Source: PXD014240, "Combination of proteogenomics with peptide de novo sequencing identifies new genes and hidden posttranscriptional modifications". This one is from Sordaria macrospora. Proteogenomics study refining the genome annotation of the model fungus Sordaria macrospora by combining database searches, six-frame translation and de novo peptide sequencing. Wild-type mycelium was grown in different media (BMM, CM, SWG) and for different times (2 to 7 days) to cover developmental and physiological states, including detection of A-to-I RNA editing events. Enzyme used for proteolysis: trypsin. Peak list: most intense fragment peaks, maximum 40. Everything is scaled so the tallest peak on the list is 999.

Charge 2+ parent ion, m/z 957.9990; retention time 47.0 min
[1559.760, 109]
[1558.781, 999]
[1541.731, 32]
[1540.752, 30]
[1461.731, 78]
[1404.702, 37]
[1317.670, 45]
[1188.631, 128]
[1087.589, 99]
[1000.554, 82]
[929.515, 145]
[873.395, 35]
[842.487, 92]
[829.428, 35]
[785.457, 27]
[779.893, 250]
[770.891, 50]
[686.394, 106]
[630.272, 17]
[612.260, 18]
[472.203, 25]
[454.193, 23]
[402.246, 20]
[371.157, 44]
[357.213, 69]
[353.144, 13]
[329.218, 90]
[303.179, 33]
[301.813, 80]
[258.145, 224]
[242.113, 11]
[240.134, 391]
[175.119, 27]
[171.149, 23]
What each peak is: 175.119 is y1 | 240.134 is b3-H2O | 242.113 is internal-PGS | 258.145 is b3 | 303.179 is y2 | 329.218 is a4 | 357.213 is b4 | 371.157 is internal-PGSE | 402.246 is y3 | 472.203 is internal-PGSET | 686.394 is y6 | 770.891 is y16-H2O²⁺ | 779.893 is y16²⁺ | 785.457 is y7 | 829.428 is y17²⁺ | 842.487 is y8 | 929.515 is y9 | 1000.554 is y10 | 1087.589 is y11 | 1188.631 is y12 | 1317.670 is y13 | 1404.702 is y14 | 1461.731 is y15 | 1558.781 is y16
Plausible peptides:
#1 ASVVPGSETSASGVGNLVQR, probability 0.99
Mass error: +1.5 ppm
Backbone bonds with an ion: 15 of 19
Protein match: Exocyst complex component SEC5 (SMACR_00854, A0A8S9A3H9)
Protein positions: 61-80
Species: Sordaria macrospora